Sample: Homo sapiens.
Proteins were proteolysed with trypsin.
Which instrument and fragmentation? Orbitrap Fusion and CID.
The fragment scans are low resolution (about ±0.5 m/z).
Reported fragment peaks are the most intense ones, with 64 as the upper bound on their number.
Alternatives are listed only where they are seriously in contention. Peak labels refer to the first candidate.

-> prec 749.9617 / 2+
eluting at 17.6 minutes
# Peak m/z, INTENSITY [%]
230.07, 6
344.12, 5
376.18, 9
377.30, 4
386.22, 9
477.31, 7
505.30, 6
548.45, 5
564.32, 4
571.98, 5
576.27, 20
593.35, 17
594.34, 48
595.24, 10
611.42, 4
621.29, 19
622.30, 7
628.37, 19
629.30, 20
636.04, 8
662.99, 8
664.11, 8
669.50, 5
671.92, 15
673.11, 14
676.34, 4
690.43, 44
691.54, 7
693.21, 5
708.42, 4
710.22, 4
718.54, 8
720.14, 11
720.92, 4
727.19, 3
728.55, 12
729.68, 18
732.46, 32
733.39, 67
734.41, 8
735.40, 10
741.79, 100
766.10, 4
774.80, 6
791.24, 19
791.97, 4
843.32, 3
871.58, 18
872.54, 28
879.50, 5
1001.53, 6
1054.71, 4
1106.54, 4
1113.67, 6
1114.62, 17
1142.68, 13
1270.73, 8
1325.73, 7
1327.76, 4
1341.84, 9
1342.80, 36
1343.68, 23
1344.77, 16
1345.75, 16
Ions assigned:
y1 376.18
b1 386.22
y2 477.31
y3 564.32
b3-NH3 611.42
y4 621.29
y4 isotope 622.30
b3 628.37
precursor-NH3 2+ 741.79
y6 871.58
b8-NH3 1106.54
y8 1113.67
Call: (tmt)-RIEHLGSTK(tmt)
Certainty: very high, 99%
Formula: C60[13C]8H117N17[15N]2O18
Source protein: Tensin-2 (TNS2, Q63HR2)
Order taken from the database: I2-E3, H4-L5